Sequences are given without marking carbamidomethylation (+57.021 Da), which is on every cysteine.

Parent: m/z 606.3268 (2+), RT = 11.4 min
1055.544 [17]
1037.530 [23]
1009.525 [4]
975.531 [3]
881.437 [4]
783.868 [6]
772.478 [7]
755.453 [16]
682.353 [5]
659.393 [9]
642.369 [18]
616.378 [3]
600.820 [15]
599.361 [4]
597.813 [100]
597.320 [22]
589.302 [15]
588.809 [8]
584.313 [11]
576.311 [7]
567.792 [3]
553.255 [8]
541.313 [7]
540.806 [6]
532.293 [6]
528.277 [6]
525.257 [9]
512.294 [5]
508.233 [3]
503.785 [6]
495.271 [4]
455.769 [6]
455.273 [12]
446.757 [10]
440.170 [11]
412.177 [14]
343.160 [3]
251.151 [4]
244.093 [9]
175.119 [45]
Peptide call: MGNHLTNLRR (confidence 99%)
Chemical formula: C49H86N20O14S | Monoisotopic mass: 1210.6353 Da | Precursor error: +3.1 ppm | Bonds covered: 7 of 9 | Observed mass: 1210.639 Da | Stretches of unproven order: T6-L8
Labelled peaks:
ion	m/z
y1	175.119
int HL	251.151
a4	412.177
b4	440.170
y7-NH3²⁺	446.757
y7²⁺	455.273
y8-NH3²⁺	503.785
y8²⁺	512.294
a5	525.257
y9-NH3²⁺	532.293
y9²⁺	540.806
y9²⁺ iso1	541.313
b5	553.255
parent-H2O²⁺	597.320
parent-NH3²⁺	597.813
y5-NH3	642.369
y5	659.393
y6-NH3	755.453
y6	772.478
b8	881.437
b9	1037.530

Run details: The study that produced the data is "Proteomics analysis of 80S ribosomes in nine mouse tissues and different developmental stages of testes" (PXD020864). Species sampled: Mus musculus. Experimental condition: material: liver; time: adult; extract: 80S ribosome (monosome) proteins. The proteins were cleaved with trypsin. MS/MS on Orbitrap Fusion Lumos, fragmentation by HCD.